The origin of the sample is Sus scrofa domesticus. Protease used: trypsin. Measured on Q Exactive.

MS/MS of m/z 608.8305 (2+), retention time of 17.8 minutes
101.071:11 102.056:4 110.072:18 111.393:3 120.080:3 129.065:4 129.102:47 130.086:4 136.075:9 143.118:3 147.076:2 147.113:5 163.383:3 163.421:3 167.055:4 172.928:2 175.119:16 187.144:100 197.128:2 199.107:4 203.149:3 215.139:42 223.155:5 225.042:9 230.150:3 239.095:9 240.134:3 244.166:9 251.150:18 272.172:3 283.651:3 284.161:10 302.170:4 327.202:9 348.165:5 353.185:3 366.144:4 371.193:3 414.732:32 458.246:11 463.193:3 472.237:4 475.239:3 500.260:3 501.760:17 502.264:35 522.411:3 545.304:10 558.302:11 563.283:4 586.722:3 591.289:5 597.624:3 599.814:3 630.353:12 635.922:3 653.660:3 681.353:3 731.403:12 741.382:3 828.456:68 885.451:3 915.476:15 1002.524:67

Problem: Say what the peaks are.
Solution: y1 175.12, y4 502.26, y5 630.35, y6 731.40, y7 828.46, y7^2+ 414.73, y8 915.48, y8^2+ 458.25, y9 1002.52, y9^2+ 501.76, y10^2+ 558.30, b2 215.14, b3 302.17, b2-H2O 197.13, b3-H2O 284.16, b4-H2O 371.19, a2 187.14, p-H2O^2+ 599.81, int PT 199.11, int TK 230.15, int PTK 327.20, imm(E) 102.06

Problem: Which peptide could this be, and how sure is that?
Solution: TLSSPTKPTER
Confidence: 0.99
Also possible: none

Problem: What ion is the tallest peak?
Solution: Ion: a2. m/z: 187.144. Corresponds to the first 2 residues (TL), charge 1+, minus CO.